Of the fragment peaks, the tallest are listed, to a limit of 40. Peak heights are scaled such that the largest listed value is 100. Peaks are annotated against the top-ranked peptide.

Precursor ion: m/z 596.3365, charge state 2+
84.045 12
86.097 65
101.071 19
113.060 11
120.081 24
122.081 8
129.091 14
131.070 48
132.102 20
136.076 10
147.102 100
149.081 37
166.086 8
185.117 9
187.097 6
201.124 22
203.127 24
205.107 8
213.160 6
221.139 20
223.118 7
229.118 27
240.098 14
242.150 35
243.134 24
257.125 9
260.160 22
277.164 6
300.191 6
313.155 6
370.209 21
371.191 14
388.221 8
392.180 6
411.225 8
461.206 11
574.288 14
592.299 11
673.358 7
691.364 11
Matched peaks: [(86.097, "imm L/I"), (242.150, "y2-H2O"), (229.118, "b2"), (243.134, "y2-NH3"), (201.124, "a2"), (260.160, "y2"), (370.209, "y3-H2O"), (132.102, "y1"), (101.071, "imm Q"), (371.191, "y3-NH3"), (574.288, "b5-H2O"), (84.045, "imm E-H2O"), (592.299, "b5"), (461.206, "b4-H2O"), (691.364, "b6"), (136.076, "imm Y"), (388.221, "y3"), (673.358, "b6-H2O"), (300.191, "int(SIV)"), (392.180, "b3")]
Best candidate: VEYSIVIQQL (confidence 99%)
Elemental formula: C55H90N12O17 | Calculated monoisotopic mass: 1190.6547 Da | Mass error: +3.2 ppm | Bond coverage: 7 of 9 | Taxon: Homo sapiens

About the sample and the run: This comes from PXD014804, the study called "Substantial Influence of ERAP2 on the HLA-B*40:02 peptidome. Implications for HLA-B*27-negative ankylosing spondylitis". Sample origin: Homo sapiens. Conditions of this sample: strain: HMy2.C1R transfected with HLA-B*40:02; material: B lymphoblastoid cells; extract: HLA class I-bound peptides (W6/32 immunoaffinity, acid elution). Note that the peptides were measured with no protease digestion. Peptides were fragmented with HCD and the spectra were recorded on Q Exactive.